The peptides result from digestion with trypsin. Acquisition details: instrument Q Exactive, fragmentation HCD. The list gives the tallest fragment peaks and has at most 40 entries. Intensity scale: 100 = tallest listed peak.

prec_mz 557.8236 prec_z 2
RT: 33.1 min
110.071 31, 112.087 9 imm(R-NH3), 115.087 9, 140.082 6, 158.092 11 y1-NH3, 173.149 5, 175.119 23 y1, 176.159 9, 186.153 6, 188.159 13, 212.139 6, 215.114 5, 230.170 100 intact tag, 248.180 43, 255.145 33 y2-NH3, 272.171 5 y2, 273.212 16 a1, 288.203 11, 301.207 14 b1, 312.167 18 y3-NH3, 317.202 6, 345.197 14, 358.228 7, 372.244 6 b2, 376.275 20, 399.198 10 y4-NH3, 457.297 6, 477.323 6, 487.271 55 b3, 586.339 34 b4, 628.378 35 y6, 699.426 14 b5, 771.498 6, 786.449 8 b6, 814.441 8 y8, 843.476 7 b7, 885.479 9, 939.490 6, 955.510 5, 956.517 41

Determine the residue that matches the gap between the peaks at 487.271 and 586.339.
The spacing comes out at 99.068. That corresponds to valine (V), residue mass 99.068.

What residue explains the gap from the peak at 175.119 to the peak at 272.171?
The two peaks differ by 97.052; this matches proline (P), residue mass 97.053.

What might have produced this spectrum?
(+229.16)-AADVISGPR - 99%

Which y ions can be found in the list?
y1, y2, y6 and y8.

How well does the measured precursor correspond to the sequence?
The mass error is -1.7 ppm, as the calculated m/z is 557.8245.

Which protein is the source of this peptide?
Multifunctional fusion protein (ALDH4A1, A0A669DZU3), residues 124 to 132.